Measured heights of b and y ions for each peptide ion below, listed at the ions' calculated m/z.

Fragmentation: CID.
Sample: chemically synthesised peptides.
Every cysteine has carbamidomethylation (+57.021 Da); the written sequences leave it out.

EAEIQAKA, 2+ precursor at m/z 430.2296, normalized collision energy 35
201.087 14 b2
218.150 15 y2
265.668 3 y5^2
289.187 32 y3
330.130 13 b3
365.708 6 y7^2
385.706 100 b7^2
417.246 46 y4
443.214 10 b4
530.330 20 y5
571.272 10 b5
642.309 13 b6
659.372 11 y6
730.409 10 y7
770.404 17 b7

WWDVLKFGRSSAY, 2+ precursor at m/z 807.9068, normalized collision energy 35
340.150 1 y3
373.166 13 b2
394.190 2 y7^2
427.182 2 y4
458.238 4 y8^2
488.193 37 b3
514.780 12 y9^2
564.314 8 y10^2
583.283 8 y5
587.261 14 b4
594.819 9 b9^2
621.828 29 y11^2
638.335 9 b10^2
640.305 61 y6
681.851 7 b11^2
700.345 19 b5
714.867 23 y12^2
717.370 61 b12^2
787.373 97 y7
828.440 2 b6
915.468 100 y8
975.509 19 b7
1028.552 74 y9
1032.530 3 b8
1127.621 36 y10
1188.631 5 b9
1242.648 55 y11
1428.727 3 y12

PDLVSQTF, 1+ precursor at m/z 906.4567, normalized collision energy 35
267.134 1 y2
326.171 12 b3
395.193 4 y3
425.239 21 b4
482.225 5 y4
512.271 7 b5
581.293 5 y5
640.330 20 b6
694.377 3 y6
741.378 100 b7

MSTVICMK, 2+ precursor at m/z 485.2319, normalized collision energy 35
219.080 26 b2
278.153 3 y2
320.127 5 b3
376.196 11 y6^2
419.196 16 b4
419.712 8 y7^2
438.184 24 y3
532.280 8 b5
551.268 82 y4
650.336 32 y5
692.311 5 b6
751.384 100 y6
823.351 5 b7
838.416 50 y7

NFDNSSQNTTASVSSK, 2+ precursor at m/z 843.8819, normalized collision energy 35
321.177 54 y3
377.146 12 b3
420.245 17 y4
491.188 12 b4
507.277 62 y5
578.314 46 y6
598.791 12 y12^2
655.813 8 y13^2
665.253 17 b6
679.362 46 y7
713.326 38 y14^2
780.410 100 y8
786.860 42 y15^2
793.311 25 b7
894.453 62 y9
907.354 12 b8
1008.402 12 b9
1022.511 33 y10
1109.543 50 y11
1180.487 17 b11
1196.575 29 y12
1267.519 8 b12
1310.618 29 y13
1366.587 21 b13
1425.645 25 y14
1453.619 8 b14

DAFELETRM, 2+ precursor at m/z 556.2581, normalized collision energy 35
187.071 5 b2
306.159 10 y2
334.140 15 b3
407.207 28 y3
463.182 100 b4
481.733 96 b8^2
498.745 8 y8^2
536.250 55 y4
576.266 33 b5
649.334 59 y5
705.309 19 b6
778.376 42 y6
806.357 9 b7
925.445 14 y7
962.458 92 b8

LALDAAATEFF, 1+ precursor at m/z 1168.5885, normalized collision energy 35
413.239 1 b4
442.197 3 y3
484.277 2 b5
543.245 1 y4
555.314 8 b6
614.282 7 y5
626.351 18 b7
685.319 4 y6
727.398 13 b8
756.356 4 y7
856.441 74 b9
871.383 3 y8
984.467 6 y9
1003.509 100 b10

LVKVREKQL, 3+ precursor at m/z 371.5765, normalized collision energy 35
132.102 2 y1
213.160 11 b2
260.160 1 y2
341.255 7 b3
363.237 7 b6^2
386.737 7 y6^2
388.255 1 y3
427.285 7 b7^2
450.785 100 y7^2
491.314 11 b8^2
500.319 58 y8^2

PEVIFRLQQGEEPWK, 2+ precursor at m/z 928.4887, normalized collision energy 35
326.171 5 b3
333.192 6 y2
430.245 42 y3
439.255 2 b4
557.780 3 y9^2
559.287 13 y4
586.324 2 b5
635.831 2 y10^2
649.349 3 b11^2
688.330 2 y5
709.365 2 y11^2
713.870 7 b12^2
742.425 10 b6
745.352 17 y6
762.396 5 b13^2
765.907 4 y12^2
815.441 52 y13^2
855.509 19 b7
873.410 7 y7
879.962 3 y14^2
983.567 24 b8
1001.469 4 y8
1111.626 23 b9
1114.553 10 y9
1168.647 5 b10
1270.654 7 y10
1297.690 44 b11
1417.722 6 y11
1426.733 100 b12
1523.785 2 b13
1530.806 2 y12
1709.865 4 b14

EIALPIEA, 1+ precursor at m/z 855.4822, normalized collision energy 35
314.171 2 b3
332.182 2 y3
427.255 3 b4
429.234 100 y4
524.308 5 b5
542.318 12 y5
613.356 6 y6
637.392 13 b6
766.435 24 b7

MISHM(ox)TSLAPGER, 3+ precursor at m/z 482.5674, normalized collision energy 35
175.119 1 y1
229.622 30 y4^2
245.132 6 b2
265.140 9 y5^2
321.682 2 y6^2
359.157 2 b6^2
361.183 8 y3
402.673 11 b7^2
415.722 2 y8^2
458.236 100 y4
459.215 41 b8^2
494.733 29 b9^2
529.273 22 y5
543.260 2 b10^2
557.769 1 y10^2
571.770 1 b11^2
601.285 38 y11^2
616.258 22 b5
636.292 2 b12^2
642.357 13 y6
657.827 13 y12^2
717.306 1 b6
729.389 2 y7
804.338 5 b7
917.422 6 b8
988.459 11 b9